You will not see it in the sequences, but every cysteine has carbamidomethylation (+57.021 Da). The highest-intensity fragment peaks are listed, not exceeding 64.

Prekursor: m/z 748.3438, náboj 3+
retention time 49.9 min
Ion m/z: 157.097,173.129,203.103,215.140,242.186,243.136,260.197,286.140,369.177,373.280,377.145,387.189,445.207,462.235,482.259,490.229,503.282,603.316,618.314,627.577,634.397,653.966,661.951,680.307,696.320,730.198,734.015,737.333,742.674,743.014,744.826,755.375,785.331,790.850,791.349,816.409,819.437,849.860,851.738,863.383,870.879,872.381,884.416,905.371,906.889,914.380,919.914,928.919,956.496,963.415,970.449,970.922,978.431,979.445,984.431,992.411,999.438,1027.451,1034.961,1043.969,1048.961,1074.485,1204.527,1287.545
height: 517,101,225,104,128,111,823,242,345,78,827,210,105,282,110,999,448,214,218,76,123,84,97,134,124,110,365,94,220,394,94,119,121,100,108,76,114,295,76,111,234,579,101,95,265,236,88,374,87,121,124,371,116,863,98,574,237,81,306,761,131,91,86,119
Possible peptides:
1. (carb)-IETLYRHCQDEHDNEIK	0.99
PTMs: carbamylation on the N-terminus | Bonds covered: 14 of 16 | From protein: E3 SUMO-protein ligase ZNF451 (ZNF451, Q9Y4E5) | Neutral mass: 2242.010 Da | Order not shown by the fragments: C8-Q9, N14-E15
Identified fragments: y15++ 979.445, y2 260.197, y16++ 1043.969, y13++ 872.381, b15++ 992.411, b1 157.097, y4 503.282, p-NH3+++ isotope 743.014, y14++ 928.919, y15-NH3++ 970.922, b3-H2O 369.177, y16-H2O++ 1034.961, b2 286.140, y8 999.438, b13++ 870.879, p-NH3+++ 742.674, y5 618.314, b3 387.189, b10++ 680.307, b16++ 1048.961, y2-H2O 242.186, y15-H2O++ 970.449, y10 1287.545, y6 755.375, b6 819.437, y13-H2O++ 863.383, y4-H2O++ 243.136, b4-H2O 482.259, y12++ isotope 791.349, int. TL 215.140, y7 884.416, y12++ 790.850, b11++ 744.826, y14-H2O++ 919.914, b7 956.496

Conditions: Source organism: Homo sapiens. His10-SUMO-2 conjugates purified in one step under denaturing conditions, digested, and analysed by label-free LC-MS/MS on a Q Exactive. Sample details: strain: U2OS; treatment: hydroxyurea; time: 2 h; extract: His10-SUMO-2 conjugate purification (denaturing). Peptides were produced with trypsin as the protease. Fragmentation was carried out by HCD.